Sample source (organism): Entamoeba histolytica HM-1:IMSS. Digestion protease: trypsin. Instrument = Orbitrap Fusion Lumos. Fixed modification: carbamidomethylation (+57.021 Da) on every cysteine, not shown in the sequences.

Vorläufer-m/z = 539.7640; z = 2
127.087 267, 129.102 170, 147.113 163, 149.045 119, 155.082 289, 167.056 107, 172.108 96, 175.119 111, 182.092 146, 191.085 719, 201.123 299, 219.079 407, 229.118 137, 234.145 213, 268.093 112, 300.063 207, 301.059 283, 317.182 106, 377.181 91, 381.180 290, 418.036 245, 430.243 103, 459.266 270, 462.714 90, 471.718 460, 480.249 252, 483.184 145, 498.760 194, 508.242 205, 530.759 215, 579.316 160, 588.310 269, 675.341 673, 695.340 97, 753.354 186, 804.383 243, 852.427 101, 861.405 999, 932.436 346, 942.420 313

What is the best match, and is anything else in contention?
QAANDVVM[Oxidation]SK, probability 99%

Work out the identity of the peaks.
861.405 y_8-H2O+, 381.180 y_3+, 480.249 y_4+, 530.759 parent-H2O++, 234.145 y_2+, 129.102 y_1-H2O+, 147.113 y_1+, 579.316 y_5+, 182.092 b_2-H2O+, 483.184 b_5-NH3+, 317.182 y_3-CH4SO+, 172.108 a_2+
Probably mixed in: M[Oxidation]AGESEGNLR [z=2] - 175.119 y_1+, 219.079 b_2+, 459.266 y_4+, 588.310 y_5+, 675.341 y_6+, 804.383 y_7+